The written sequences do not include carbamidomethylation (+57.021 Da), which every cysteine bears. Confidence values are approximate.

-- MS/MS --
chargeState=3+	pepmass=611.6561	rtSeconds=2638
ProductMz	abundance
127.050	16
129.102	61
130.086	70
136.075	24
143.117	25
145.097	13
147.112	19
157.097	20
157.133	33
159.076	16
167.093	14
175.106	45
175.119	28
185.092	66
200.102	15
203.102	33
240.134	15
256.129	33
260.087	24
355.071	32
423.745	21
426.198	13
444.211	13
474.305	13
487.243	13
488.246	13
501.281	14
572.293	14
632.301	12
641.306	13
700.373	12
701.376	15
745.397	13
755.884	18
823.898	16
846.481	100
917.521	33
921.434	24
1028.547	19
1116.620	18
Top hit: TTAASGDLAQAPGAFKQAK
Confidence in the match: strong
Formula: C79H129N23O27 | Calculated monoisotopic mass: 1831.9428 Da | Intensity explained: 61% | Cleavages seen: 7 of 18 | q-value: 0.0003 | Protein match: Microtubule-associated protein 2 (Map2, P20357) | Residues: 1511-1529 | Residues the ladder does not order: A3-S5, G6-L8, A9-Q10, P12-F15, K16-A18
Explained peaks: 129.10 (y1-18); 130.09 (y1-17); 147.11 (y1); 159.08 (internal-AS); 175.11 (a2); 185.09 (b2-18); 200.10 (internal-AQ); 203.10 (b2); 256.13 (b3-18); 260.09 (internal-SGD); 423.75 (y8^2+); 474.31 (y4); 501.28 (internal-PGAFK); 701.38 (y14^2+); 846.48 (y8); 917.52 (y9); 1028.55 (y10-17); 1116.62 (y11)

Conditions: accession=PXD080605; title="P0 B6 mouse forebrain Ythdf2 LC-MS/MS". organism=Mus musculus. Proteolysis: trypsin. Fragmentation by HCD; spectra measured on Q Exactive Plus.